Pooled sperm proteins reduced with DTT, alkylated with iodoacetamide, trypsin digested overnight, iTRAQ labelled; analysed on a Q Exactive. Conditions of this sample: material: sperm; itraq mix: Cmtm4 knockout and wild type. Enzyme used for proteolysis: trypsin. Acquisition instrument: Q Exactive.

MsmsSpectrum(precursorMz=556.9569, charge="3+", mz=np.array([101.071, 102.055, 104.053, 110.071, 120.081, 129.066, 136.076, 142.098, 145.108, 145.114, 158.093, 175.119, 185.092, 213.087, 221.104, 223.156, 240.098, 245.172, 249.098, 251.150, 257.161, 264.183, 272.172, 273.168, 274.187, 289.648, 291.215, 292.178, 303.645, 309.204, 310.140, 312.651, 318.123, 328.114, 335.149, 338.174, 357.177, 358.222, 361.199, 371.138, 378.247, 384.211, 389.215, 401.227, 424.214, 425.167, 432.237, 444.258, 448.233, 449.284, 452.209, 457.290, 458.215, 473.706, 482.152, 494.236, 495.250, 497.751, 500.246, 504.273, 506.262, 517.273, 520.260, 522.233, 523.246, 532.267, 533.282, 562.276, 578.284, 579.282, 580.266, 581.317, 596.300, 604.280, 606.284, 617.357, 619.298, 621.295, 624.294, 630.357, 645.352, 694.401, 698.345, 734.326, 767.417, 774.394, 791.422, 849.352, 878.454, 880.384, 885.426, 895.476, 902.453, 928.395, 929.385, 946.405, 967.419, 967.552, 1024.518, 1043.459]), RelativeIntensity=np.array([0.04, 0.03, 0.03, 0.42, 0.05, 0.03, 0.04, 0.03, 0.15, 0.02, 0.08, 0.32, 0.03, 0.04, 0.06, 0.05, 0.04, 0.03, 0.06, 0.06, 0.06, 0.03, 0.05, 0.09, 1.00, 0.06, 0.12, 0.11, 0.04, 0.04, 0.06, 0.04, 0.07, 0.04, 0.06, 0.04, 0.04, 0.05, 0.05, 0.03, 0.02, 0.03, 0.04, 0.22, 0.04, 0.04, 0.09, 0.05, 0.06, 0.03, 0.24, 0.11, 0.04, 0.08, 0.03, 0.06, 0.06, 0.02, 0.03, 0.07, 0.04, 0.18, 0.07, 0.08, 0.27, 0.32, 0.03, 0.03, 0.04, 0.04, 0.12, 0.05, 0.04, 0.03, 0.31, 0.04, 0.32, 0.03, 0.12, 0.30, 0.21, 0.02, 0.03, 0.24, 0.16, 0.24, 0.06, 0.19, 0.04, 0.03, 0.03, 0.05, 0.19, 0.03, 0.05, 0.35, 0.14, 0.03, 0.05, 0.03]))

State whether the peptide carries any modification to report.
Yes. On the peptide: an iTRAQ 4-plex tag on the N-terminus.

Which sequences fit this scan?
(+144.10)-QQMLEQHLQDVR
Chance of being right: 99%

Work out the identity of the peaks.
- y2, 274.187
- immonium H, 110.071
- y1, 175.119
- b3, 532.267
- y5, 630.357
- b5, 774.394
- b2, 401.227
- b4, 645.352
- b6, 902.453
- y4, 517.273
- y6, 767.417
- tag ion, 145.108
- b1, 273.168
- y1-NH3, 158.093
- a3, 504.273
- b7++, 520.260
- y2-NH3, 257.161
- internal HL, 251.150
- internal HLQD, 494.236
- y8, 1024.518
- y7, 895.476
- internal HL-CO, 223.156
- immonium Q, 101.071
- y3, 389.215
- a4, 617.357
- internal LQD, 357.177
- y7-NH3, 878.454
- y6++, 384.211
- b10++, 698.345
- y4-NH3, 500.246
- immonium M, 104.053
- b6-NH3, 885.426
- immonium E, 102.055
- a1, 245.172

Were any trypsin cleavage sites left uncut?
None were missed.

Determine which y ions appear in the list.
y1, y2, y3, y4, y5, y6, y7 and y8.

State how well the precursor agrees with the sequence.
Against the calculated m/z of 556.9585, the error is -2.8 ppm.